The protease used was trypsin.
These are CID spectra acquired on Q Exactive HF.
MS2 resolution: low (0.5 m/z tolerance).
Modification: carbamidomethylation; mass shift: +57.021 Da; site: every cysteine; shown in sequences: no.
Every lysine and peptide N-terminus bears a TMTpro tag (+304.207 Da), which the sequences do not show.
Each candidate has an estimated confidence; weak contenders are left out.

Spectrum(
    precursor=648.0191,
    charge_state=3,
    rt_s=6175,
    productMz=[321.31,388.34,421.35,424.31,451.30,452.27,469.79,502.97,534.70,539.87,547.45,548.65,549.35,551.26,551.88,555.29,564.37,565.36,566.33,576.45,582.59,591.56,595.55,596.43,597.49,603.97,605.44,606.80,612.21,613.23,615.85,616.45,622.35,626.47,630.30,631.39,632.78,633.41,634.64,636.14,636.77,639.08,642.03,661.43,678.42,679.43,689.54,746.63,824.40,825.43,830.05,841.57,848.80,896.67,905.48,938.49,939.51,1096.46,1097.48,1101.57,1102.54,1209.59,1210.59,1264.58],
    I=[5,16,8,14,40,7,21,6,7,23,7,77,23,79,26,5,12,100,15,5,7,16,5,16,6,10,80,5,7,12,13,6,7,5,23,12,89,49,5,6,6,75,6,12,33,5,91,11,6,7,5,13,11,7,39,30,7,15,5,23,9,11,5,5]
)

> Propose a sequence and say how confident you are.
1) CVTCIYYLNK (99%)

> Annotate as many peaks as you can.
* 451.30 = y(1)
* 565.36 = y(2)
* 678.42 = y(3)
* 841.57 = y(4)
* 421.35 = y(4)^2
* 502.97 = y(5)^2
* 639.08 = y(7)^2
* 564.37 = b(2)
* 825.43 = b(4)
* 938.49 = b(5)
* 469.79 = b(5)^2
* 1101.57 = b(6)
* 551.26 = b(6)^2
* 1264.58 = b(7)
* 632.78 = b(7)^2
* 689.54 = b(8)^2
* 746.63 = b(9)^2
* 547.45 = y(2)-H2O
* 661.43 = y(3)-NH3
* 824.40 = y(4)-NH3
* 642.03 = precursor-H2O^3
* 452.27 = y(1) isotope
* 566.33 = y(2) isotope
* 679.43 = y(3) isotope
* 939.51 = b(5) isotope
* 1102.54 = b(6) isotope

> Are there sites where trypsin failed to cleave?
None present.

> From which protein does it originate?
Egl nine homolog 1 (EGLN1, Q9GZT9), residues 323 to 332.

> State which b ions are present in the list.
b2, b4, b5, b6, b7, b8 and b9.

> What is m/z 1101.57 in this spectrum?
Peak at m/z 1101.57, assigned b(6): the first 6 residues (CVTCIY), charge 1+.